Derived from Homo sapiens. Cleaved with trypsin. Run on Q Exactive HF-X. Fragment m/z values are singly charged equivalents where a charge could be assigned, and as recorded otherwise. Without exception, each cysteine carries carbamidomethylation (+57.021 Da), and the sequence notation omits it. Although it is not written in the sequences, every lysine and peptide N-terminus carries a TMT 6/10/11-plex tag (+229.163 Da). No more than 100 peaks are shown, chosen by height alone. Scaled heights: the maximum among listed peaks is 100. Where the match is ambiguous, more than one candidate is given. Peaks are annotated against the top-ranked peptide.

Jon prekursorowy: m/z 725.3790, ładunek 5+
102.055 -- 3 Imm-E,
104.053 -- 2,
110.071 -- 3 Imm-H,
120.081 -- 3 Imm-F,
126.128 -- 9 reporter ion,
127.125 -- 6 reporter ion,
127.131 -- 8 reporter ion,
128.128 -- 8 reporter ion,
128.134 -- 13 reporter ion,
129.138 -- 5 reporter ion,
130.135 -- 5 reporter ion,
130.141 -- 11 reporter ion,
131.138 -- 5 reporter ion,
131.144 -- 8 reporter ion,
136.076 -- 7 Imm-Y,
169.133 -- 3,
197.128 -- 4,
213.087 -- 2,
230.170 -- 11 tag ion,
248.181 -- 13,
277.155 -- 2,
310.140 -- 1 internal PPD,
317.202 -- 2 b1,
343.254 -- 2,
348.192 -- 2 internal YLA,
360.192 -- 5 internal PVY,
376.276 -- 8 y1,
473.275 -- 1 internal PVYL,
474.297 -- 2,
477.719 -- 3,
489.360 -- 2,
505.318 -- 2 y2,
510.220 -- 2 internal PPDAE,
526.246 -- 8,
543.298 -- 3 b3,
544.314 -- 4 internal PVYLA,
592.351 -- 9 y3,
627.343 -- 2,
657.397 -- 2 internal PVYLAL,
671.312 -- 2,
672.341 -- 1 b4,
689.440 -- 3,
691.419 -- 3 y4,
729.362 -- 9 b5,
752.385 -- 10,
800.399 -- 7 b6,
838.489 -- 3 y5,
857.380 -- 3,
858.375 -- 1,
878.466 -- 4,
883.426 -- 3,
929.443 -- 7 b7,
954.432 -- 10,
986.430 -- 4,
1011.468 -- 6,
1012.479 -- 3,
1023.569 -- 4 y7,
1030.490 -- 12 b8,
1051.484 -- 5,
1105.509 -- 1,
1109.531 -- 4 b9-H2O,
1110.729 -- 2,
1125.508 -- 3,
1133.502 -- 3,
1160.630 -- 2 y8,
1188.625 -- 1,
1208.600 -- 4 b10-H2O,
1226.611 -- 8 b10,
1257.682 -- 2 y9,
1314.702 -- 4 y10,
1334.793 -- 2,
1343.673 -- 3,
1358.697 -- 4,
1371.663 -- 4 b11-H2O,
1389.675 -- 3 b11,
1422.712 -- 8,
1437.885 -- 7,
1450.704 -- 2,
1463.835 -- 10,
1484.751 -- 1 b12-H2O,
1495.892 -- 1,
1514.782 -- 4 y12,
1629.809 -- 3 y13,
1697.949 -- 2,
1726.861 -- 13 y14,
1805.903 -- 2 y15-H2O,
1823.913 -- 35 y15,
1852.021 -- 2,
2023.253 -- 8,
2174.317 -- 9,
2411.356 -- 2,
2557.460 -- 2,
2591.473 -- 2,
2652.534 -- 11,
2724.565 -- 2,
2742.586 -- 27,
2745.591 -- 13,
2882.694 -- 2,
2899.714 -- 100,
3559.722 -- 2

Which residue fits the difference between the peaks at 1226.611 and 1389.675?
A difference of 163.064 is observed; it matches tyrosine (Y), residue mass 163.063.

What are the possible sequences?
SPEEGAETPVYLALLPPDAEGPHGQFVSEK 99%

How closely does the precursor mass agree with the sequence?
Referenced to the computed m/z of 725.3794, the error is -0.6 ppm.

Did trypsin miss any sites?
There are none.